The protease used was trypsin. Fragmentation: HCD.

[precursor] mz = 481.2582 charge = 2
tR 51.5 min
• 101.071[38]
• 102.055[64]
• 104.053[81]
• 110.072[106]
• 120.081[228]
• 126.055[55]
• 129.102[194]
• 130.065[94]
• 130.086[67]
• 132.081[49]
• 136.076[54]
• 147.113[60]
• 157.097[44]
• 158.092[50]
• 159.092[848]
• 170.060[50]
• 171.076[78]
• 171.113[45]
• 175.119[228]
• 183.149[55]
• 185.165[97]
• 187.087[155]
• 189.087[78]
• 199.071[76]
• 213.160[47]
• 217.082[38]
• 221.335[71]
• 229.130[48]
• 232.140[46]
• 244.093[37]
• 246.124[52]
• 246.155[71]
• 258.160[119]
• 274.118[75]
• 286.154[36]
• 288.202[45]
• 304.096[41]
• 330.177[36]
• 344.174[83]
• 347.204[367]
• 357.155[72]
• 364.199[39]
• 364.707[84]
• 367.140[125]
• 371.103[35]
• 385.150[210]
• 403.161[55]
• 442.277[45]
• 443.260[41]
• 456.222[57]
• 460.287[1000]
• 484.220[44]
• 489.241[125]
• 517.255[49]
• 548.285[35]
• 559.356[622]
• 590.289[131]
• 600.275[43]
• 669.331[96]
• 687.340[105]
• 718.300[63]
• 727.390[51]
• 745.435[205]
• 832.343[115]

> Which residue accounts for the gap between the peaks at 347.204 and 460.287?
Observed 113.083, residue mass 113.084, matched to leucine or isoleucine (L/I).

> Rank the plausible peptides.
{"ESWVLTAR": "very strong"}

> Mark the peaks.
a_1 = 102.055; y_1-NH3 = 158.092; immonium W = 159.092; y_1 = 175.119; internal VL-CO = 185.165; a_2 = 189.087; b_2-H2O = 199.071; internal VL = 213.160; b_2 = 217.082; y_2-NH3 = 229.130; internal SW-CO = 246.124; y_2 = 246.155; internal WV-CO = 258.160; internal SW = 274.118; internal WV = 286.154; y_3-NH3 = 330.177; y_3 = 347.204; y_6-NH3^2 = 364.707; b_3-H2O = 385.150; b_3 = 403.161; y_4-H2O = 442.277; y_4-NH3 = 443.260; y_4 = 460.287; b_4-H2O = 484.220; y_5 = 559.356; y_6 = 745.435

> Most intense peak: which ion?
mz=460.287; ion=y_4; description=the last 4 residues (LTAR), charge 1+